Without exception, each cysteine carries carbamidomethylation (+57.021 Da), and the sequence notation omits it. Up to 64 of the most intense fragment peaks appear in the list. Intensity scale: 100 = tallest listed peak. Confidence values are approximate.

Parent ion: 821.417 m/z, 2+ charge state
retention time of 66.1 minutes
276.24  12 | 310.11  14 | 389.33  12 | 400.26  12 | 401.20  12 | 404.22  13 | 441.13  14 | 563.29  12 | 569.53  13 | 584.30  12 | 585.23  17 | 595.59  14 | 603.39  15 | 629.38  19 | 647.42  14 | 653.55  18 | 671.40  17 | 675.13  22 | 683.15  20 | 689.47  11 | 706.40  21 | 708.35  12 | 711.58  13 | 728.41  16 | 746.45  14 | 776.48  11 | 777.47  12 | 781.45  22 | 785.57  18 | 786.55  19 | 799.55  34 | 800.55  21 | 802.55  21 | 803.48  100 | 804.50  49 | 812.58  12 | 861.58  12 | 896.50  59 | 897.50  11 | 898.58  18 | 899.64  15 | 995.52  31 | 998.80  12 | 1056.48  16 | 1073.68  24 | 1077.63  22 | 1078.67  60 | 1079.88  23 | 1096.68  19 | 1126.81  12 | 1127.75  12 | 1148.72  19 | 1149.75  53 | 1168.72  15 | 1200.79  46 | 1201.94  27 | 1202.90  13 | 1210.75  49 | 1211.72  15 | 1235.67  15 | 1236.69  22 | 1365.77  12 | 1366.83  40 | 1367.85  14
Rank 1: FQGVNTVDQTYTLR
Assignment confidence: 99%
Modifications: none
Calculated mass: 1640.8158 Da
Bond coverage: 8 of 13
Source protein: TonB-dependent transporter Oar (oar, P38370)
Protein positions: 985-998
Taxon: Myxococcus xanthus
Observed mass: 1640.819 Da
Specificity: one end was not made by the enzyme
Order not shown by the fragments: F1-Q2, G3-V4, T10-Y11, T12-R14
Identified fragments: 896.50 y7 | 1210.75 y10 | 1366.83 y12 | 995.52 y8 | 1236.69 b11-NH3 | 781.45 y6 | 629.38 b6-H2O | 1096.68 y9 | 653.55 y5 | 728.41 b7-H2O | 1211.72 y10 13C | 1235.67 b11-H2O | 746.45 b7 | 1367.85 y12 13C | 647.42 b6 | 404.22 a4 | 389.33 y3 | 812.58 precursor-H2O²⁺ | 276.24 b2 | 861.58 b8 | 897.50 y7 13C

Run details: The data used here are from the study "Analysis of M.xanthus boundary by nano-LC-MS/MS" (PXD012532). Sample species: Myxococcus xanthus DK 1622. The sample: strain: DK1622; material: colony cells from interaction zone; medium: CTT agar (1.5%); pairing: wild type with wild type (non-boundary); genotype: wild type. Protease: trypsin. Run on LTQ Orbitrap Velos, fragmented with CID. MS2 resolution: low (0.5 m/z tolerance).